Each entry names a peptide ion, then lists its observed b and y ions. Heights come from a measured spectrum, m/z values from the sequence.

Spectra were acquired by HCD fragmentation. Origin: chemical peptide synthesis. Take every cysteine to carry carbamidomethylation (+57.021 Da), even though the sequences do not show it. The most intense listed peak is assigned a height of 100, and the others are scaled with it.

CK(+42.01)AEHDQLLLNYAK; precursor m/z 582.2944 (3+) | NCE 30
147.11	39	y1
218.15	23	y2
331.14	25	b2
334.64	14	b5++
381.21	19	y3
392.16	43	b6++
402.18	8	b3
456.19	100	b7++
481.79	3	y8++
495.26	33	y4
512.73	60	b8++
531.22	10	b4
569.27	38	b9++
607.83	33	y10++
608.34	87	y5
625.81	13	b10++
668.28	4	b5
672.35	9	y11++
682.84	17	b11++
707.87	75	y12++
721.42	78	y6
764.37	9	b12++
783.31	19	b6
792.92	28	y13++
834.51	40	y7
911.37	24	b7
962.57	21	y8
1024.45	17	b8
1077.59	19	y9
1137.54	8	b9

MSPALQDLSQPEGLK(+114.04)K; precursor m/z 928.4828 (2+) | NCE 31
147.11	4	y1
219.08	5	b2
316.13	2	b3
387.17	21	b4
389.25	23	y2
500.25	14	b5
502.33	5	y3
559.36	22	y4
614.83	1	y10++
628.31	6	b6
678.86	3	y11++
688.40	3	y5
735.40	9	y12++
743.34	5	b7
770.92	2	y13++
785.45	100	y6
819.45	96	y14++
856.42	5	b8
862.96	9	y15++
913.51	8	y7
943.46	3	b9
1000.54	39	y8
1071.51	4	b10
1113.63	21	y9
1228.65	30	y10
1356.71	21	y11
1469.80	9	y12
1540.83	3	y13
1637.89	2	y14

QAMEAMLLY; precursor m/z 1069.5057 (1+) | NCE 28
200.10	12	b2
295.17	7	y2
331.14	27	b3
408.25	3	y3
460.19	34	b4
531.22	77	b5
539.29	3	y4
610.33	1	y5
662.26	96	b6
739.37	5	y6
775.35	100	b7
870.41	16	y7
888.43	38	b8

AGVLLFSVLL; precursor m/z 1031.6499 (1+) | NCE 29
228.13	45	b3
245.19	16	y2
341.22	100	b4
344.25	6	y3
454.30	94	b5
578.35	14	y5
601.37	72	b6
688.40	55	b7
691.44	5	y6
787.47	58	b8
900.56	47	b9

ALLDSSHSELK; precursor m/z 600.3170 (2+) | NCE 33
147.11	22	y1
185.13	69	b2
260.20	21	y2
298.21	4	b3
307.17	2	y5++
389.24	4	y3
394.20	10	y7++
413.24	3	b4
451.71	17	y8++
476.27	25	y4
508.26	37	y9++
564.80	9	y10++
613.33	20	y5
700.36	19	y6
724.36	2	b7
787.39	55	y7
811.39	3	b8
902.42	100	y8
940.44	10	b9
1015.51	83	y9
1053.52	3	b10
1128.59	3	y10

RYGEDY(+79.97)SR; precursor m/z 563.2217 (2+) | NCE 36
175.12	39	y1
262.15	5	y2
320.17	28	b2
377.19	8	b3
432.65	2	b6++
505.18	60	y3
506.24	23	b4
620.21	22	y4
621.26	100	b5
749.25	5	y5
806.27	50	y6
864.29	25	b6
951.32	21	b7
969.33	65	y7

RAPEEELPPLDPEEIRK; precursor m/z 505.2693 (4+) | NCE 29
228.15	4	b2
292.15	1	b5++
356.67	3	b6++
366.20	1	y9+++
386.22	10	y6++
398.56	24	y10+++
416.30	3	y3
443.74	1	y7++
454.24	8	b4
500.28	1	y8++
545.34	2	y4
548.80	22	y9++
583.28	14	b5
597.33	100	y10++
653.87	2	y11++
712.33	51	b6
771.44	15	y6
825.41	12	b7
886.46	4	y7
999.55	2	y8
1096.60	4	y9

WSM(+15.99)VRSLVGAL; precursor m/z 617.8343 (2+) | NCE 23
132.10	51	y1
203.14	32	y2
260.16	50	y3
274.12	14	b2
359.23	25	y4
421.15	7	b3
438.72	13	b7++
488.26	26	b8++
516.77	43	b9++
520.22	5	b4
552.29	100	b10++
559.34	4	y6
676.32	13	b5
715.45	14	y7
763.36	2	b6
814.51	13	y8
876.44	36	b7
961.55	23	y9
975.51	77	b8
1032.53	25	b9
1048.58	23	y10
1103.57	30	b10

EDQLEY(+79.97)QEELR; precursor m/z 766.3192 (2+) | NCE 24
175.12	17	y1
245.08	4	b2
288.20	20	y2
373.14	35	b3
417.25	17	y3
486.22	13	b4
523.71	5	y7++
546.29	20	y4
580.26	31	y8++
615.26	11	b5
644.28	20	y9++
674.35	35	y5
701.80	4	y10++
858.29	4	b6
917.38	95	y6
986.35	4	b7
1046.42	100	y7
1115.39	1	b8
1159.50	57	y8
1244.44	2	b9